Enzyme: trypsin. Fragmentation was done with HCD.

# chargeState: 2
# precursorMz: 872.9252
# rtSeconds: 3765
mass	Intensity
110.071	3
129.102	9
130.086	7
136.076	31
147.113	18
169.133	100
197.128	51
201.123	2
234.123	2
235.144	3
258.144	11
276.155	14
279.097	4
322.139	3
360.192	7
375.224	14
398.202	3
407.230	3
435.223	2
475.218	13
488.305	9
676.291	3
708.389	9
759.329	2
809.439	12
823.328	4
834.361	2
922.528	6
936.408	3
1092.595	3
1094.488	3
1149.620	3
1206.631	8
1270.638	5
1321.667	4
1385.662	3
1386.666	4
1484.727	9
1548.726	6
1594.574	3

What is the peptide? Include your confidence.
PVYDGGSM[Oxidation]ITGYIVEK, confident, 99%

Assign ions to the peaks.
169.133 -> a2, 197.128 -> b2, 136.076 -> imm Y, 147.113 -> y1, 276.155 -> y2, 375.224 -> y3, 475.218 -> b4, 809.439 -> y7, 258.144 -> y2-H2O, 708.389 -> y6, 129.102 -> y1-H2O, 488.305 -> y4, 1484.727 -> y14-CH4SO, 1206.631 -> y12-CH4SO, 360.192 -> b3, 130.086 -> y1-NH3, 922.528 -> y8, 1548.726 -> y14, 1270.638 -> y12, 1321.667 -> y13-CH4SO, 279.097 -> int YD, 823.328 -> b8, 1386.666 -> y13 M+1, 1385.662 -> y13, 322.139 -> int TGY, 1092.595 -> y10-CH4SO, 1149.620 -> y11-CH4SO, 676.291 -> b7, 1094.488 -> b11, 936.408 -> b9, 435.223 -> int ITGY, 759.329 -> b8-CH4SO

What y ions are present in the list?
y1, y2, y3, y4, y6, y7, y8, y12, y13 and y14.

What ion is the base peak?
m/z 169.133 is identified as a2, representing the first 2 residues (PV), charge 1+, minus CO.

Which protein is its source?
Titin (TTN, Q8WZ42), residues 24471 to 24486.